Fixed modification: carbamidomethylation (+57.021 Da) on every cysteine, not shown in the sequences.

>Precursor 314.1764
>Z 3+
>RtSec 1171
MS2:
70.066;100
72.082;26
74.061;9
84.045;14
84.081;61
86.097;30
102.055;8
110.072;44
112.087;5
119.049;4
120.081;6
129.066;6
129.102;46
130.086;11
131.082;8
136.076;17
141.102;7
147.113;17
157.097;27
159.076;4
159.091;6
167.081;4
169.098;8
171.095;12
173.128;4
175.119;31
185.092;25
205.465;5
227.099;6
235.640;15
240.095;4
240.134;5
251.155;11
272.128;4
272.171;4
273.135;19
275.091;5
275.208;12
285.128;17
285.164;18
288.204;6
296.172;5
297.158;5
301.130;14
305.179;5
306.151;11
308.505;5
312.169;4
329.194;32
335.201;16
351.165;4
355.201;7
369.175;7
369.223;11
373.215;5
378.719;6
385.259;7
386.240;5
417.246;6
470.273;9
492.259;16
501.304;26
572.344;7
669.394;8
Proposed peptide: SPSPAPEKK
Conf.: confident, 99%
Runners-up: none found
Theoretical neutral mass: 939.5025 Da; Precursor error: +5.1 ppm; Matched intensity: 51%; Cleavages seen: 7 of 8; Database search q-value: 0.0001; Protein's organism: Homo sapiens; Residues the ladder does not order: P6-E7
Labelled peaks: y1 (147.113), y1^2 (74.061), y2 (275.208), y4 (501.304), y4^2 (251.155), y5 (572.344), y6 (669.394), y6^2 (335.201), y7^2 (378.719), y8^3 (285.164), b2 (185.092), b3 (272.128), b4 (369.175), y1-H2O (129.102), y1-NH3 (130.086), y3-H2O (386.240), b2-H2O (167.081), b4-H2O (351.165), a2 (157.097), internal-PEK (355.201), imm. P (70.066), imm. E-H2O (84.045), imm. K-NH3 (84.081), imm. E (102.055)

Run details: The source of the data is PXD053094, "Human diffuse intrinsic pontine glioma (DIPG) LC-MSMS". Sampled organism(s): Homo sapiens. Sample conditions: material: anti-Flag immunoprecipitate from whole-cell lysate; extract: Flag affinity pull-down, SDS-PAGE gel bands. Protein cleavage by trypsin. Spectra were acquired by HCD fragmentation; the instrument was Q Exactive HF.